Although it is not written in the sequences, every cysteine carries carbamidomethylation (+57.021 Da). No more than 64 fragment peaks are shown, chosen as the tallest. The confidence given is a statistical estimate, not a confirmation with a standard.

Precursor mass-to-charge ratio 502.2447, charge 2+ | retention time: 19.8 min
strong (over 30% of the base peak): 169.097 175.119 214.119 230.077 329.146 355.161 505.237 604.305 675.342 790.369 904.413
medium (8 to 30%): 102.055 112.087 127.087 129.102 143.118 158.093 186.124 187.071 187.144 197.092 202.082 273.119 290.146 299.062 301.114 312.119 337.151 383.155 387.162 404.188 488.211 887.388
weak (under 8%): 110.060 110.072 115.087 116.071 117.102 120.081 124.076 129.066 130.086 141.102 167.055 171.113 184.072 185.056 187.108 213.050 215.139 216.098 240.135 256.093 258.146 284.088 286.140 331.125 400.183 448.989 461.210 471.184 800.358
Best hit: VNDAVTNDR - 99%
Formula: C39H66N14O17
Monoisotopic mass: 1002.4730 Da
Mass error: +1.8 ppm
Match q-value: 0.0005
Stretches of unproven order: none
Fragment assignments: 112.087 immonium R-NH3, 143.118 AV-CO internal, 158.093 y1-NH3, 171.113 AV internal, 175.119 y1, 186.124 a2, 187.071 DA internal, 197.092 b2-NH3, 202.082 ND-CO internal, 214.119 b2, 216.098 TN internal, 230.077 ND internal, 273.119 y2-NH3, 286.140 DAV internal, 290.146 y2, 301.114 NDA internal, 312.119 b3-NH3, 329.146 b3, 331.125 TND internal, 383.155 b4-NH3, 387.162 y3-NH3, 400.183 b4, 404.188 y3, 488.211 y4-NH3, 505.237 y4, 604.305 y5, 675.342 y6, 790.369 y7, 887.388 y8-NH3, 904.413 y8

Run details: Biological source: Equus caballus. Conditions of this sample: material: synovial fluid; extract: native (no depletion). The sample was digested using trypsin. The spectra were recorded on Q Exactive.